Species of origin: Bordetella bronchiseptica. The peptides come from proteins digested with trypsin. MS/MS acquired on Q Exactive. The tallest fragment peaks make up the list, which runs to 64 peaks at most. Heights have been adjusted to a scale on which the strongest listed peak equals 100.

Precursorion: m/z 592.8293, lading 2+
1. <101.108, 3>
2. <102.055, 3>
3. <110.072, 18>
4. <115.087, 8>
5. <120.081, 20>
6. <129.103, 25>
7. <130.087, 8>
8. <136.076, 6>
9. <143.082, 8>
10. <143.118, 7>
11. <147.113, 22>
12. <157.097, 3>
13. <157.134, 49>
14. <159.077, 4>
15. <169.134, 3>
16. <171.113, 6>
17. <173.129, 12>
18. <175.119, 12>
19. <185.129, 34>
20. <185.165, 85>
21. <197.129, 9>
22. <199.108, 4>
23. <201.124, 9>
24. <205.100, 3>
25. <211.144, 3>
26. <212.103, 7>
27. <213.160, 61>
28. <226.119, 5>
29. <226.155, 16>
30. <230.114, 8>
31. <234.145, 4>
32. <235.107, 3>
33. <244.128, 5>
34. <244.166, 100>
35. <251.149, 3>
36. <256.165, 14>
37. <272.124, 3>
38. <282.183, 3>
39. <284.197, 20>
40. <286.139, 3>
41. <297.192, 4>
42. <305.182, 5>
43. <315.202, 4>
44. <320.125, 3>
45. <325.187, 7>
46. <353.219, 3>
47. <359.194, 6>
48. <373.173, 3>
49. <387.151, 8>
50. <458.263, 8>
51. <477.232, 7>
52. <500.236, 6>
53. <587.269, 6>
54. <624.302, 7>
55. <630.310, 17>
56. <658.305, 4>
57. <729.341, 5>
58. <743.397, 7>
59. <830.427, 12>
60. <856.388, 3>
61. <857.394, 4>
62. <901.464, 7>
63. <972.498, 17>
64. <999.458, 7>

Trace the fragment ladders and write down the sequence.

From precursor m/z 592.8293 and charge 2+, the neutral mass comes to 1183.644 Da.

The y-ion series, read from the C-terminus, with a start of 19.018 (water plus a proton):
y1 147.113: +128.095 = K
y2 244.166: +97.053 = P
y3 359.194: +115.028 = D
y4 458.263: +99.069 = V
y6 630.310: +172.047 = possibly D + G
y7 743.397: +113.087 = L/I
y8 830.427: +87.030 = S
y9 901.464: +71.037 = A
y10 972.498: +71.034 = A
From the last y ion to the whole peptide (MH+): 212.15 = possibly L/I + V

b series from the N-terminal end, starting value H+ (1.007):
b2 213.160: +212.153 = possibly L/I + V
b3 284.197: +71.037 = A

Result: <212.153>AASL<172.047>VDPK, incomplete where a mass is shown. L = Leu or Ile.

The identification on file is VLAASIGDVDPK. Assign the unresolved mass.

VL weighs 212.152, for the gap of 212.153.
GD weighs 172.048, for the gap of 172.047.
Calculated mass 1183.645 Da; observed 1183.644 Da.

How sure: 0.99
Assigned peaks: 147.113: y1 | 244.166: y2 | 359.194: y3 | 458.263: y4 | 630.310: y6 | 743.397: y7 | 830.427: y8 | 901.464: y9 | 972.498: y10 | 213.160: b2 | 284.197: b3 | 129.103: y1-H2O | 130.087: y1-NH3 | 226.155: y2-H2O | 185.165: a2 | 115.087: AA-CO internal | 143.082: AA internal | 143.118: IG-CO internal | 157.134: LA-CO internal | 159.077: AS internal | 171.113: IG internal | 173.129: SI-CO internal | 185.129: LA internal | 201.124: SI internal | 212.103: AAS-H2O internal | 230.114: AAS internal | 256.165: LAA internal | 272.124: GDV internal | 286.139: IGD internal | 373.173: SIGD internal | 387.151: GDVD internal | 101.108: imm K